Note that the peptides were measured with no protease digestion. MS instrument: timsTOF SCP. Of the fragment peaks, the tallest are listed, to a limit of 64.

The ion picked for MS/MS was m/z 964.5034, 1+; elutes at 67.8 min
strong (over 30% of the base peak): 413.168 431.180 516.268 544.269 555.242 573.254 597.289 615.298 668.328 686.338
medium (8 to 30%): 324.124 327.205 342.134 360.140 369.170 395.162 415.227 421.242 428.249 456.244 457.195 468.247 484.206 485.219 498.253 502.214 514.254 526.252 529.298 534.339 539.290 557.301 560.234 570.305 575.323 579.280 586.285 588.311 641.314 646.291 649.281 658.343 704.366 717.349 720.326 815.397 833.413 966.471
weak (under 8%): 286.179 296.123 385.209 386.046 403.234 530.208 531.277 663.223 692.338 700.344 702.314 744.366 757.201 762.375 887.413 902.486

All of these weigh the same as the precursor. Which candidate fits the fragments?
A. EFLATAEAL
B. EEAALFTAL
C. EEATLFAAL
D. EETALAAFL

Select D (EETALAAFL). Matched b and y ions per candidate: 4 for A, 3 for B, 6 for C and 8 for D.

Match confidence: almost certain, 99%
Assignments: 286.179 -> int(TAL), 327.205 -> int(ALAA), 360.140 -> b(3), 403.234 -> y(4)-H2O, 413.168 -> b(4)-H2O, 415.227 -> int(ETAL), 421.242 -> y(4), 431.180 -> b(4), 516.268 -> a(5), 526.252 -> b(5)-H2O, 534.339 -> y(5), 544.269 -> b(5), 597.289 -> b(6)-H2O, 615.298 -> b(6), 658.343 -> a(7), 668.328 -> b(7)-H2O, 686.338 -> b(7), 815.397 -> b(8)-H2O, 833.413 -> b(8)